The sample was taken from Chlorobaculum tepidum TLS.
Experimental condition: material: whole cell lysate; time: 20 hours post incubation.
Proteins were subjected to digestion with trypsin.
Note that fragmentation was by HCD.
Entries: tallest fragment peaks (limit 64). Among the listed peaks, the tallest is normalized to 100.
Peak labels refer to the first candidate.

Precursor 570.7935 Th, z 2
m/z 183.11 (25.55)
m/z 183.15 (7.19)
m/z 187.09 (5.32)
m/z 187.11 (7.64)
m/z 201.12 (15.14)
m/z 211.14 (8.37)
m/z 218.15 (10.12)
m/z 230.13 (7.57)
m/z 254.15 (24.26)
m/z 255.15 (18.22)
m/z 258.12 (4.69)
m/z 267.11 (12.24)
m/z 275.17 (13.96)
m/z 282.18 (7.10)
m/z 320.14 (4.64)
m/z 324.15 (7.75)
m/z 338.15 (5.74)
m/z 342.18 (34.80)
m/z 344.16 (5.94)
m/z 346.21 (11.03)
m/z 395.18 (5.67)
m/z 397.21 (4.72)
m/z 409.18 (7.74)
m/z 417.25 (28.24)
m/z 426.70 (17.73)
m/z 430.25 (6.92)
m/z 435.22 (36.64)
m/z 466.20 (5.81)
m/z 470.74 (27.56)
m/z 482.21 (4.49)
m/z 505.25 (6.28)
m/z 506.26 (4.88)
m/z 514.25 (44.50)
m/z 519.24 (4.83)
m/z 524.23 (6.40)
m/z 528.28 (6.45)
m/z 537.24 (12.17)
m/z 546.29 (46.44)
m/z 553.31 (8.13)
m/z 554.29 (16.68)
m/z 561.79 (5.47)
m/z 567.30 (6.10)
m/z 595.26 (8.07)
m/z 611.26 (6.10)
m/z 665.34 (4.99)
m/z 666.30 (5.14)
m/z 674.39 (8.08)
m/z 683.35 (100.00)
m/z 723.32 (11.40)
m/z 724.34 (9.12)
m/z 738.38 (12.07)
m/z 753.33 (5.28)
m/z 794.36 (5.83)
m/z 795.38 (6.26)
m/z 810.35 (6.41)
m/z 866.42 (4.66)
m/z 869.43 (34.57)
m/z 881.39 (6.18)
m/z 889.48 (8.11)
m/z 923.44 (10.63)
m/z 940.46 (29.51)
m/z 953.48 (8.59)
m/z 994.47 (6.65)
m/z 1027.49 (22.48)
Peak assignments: 183.11 is b2-H2O; 201.12 is b2; 218.15 is y2; 230.13 is int AW-CO; 254.15 is b3-H2O; 258.12 is int AW; 267.11 is int HE; 275.17 is y3; 320.14 is int HEA-H2O; 324.15 is int WH; 338.15 is int HEA; 342.18 is y7++; 346.21 is y4; 395.18 is int AWH; 409.18 is int HEAA; 417.25 is y5; 426.70 is y8-NH3++; 435.22 is y8++; 470.74 is y9++; 482.21 is int SAWH; 505.25 is y10-H2O++; 514.25 is y10++; 524.23 is int AWHE; 528.28 is y6-H2O; 546.29 is y6; 561.79 is p-H2O++; 665.34 is y7-H2O; 683.35 is y7; 724.34 is b6; 795.38 is b7; 866.42 is b8; 869.43 is y8; 923.44 is b9; 940.46 is y9; 994.47 is b10; 1027.49 is y10
Top hit: LSAWHEAAGAK (confidence 99%)
PTMs: none; Theoretical neutral mass: 1139.5724 Da; Protein match: Aminomethyltransferase (gcvT, Q8KBJ9); Residues: 6-16; Neutral mass: 1139.572 Da; Order not shown by the fragments: none